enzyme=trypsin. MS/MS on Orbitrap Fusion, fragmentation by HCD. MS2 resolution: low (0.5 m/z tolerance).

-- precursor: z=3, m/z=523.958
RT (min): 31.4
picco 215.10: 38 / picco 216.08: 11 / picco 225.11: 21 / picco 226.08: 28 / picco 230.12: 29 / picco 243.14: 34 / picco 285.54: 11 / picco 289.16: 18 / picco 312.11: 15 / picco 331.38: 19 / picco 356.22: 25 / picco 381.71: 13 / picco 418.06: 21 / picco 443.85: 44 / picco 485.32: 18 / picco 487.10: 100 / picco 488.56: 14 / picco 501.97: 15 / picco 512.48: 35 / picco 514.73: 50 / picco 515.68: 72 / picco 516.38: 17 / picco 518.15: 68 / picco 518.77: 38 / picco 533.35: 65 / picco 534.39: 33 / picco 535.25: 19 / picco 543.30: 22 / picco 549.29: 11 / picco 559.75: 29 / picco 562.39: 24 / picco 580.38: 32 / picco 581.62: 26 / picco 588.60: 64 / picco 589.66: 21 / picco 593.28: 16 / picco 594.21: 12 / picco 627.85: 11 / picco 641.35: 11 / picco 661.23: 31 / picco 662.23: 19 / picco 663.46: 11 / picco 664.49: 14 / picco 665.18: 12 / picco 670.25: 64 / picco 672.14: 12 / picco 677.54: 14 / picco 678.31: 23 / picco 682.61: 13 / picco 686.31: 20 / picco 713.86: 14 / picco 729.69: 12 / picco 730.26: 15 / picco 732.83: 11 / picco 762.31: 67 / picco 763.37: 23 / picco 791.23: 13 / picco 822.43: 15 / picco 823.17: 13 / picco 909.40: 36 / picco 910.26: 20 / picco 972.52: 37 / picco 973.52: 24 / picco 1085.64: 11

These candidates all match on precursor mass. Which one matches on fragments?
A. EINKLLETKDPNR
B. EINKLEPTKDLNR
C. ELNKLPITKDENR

Final answer: C, ELNKLPITKDENR.

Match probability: 99%
Annotation: 289.16 -> y2, 418.06 -> y3, 533.35 -> y4, 661.23 -> y5, 331.38 -> y5++, 762.31 -> y6, 381.71 -> y6++, 972.52 -> y8, 487.10 -> y8++, 1085.64 -> y9, 543.30 -> y9++, 664.49 -> y11++, 243.14 -> b2, 485.32 -> b4, 909.40 -> b8, 641.35 -> b11++, 225.11 -> b2-H2O, 580.38 -> b5-H2O, 215.10 -> a2, 518.15 -> precursor-H2O+++, 763.37 -> y6 iso1, 910.26 -> b8 iso1, 973.52 -> y8 iso1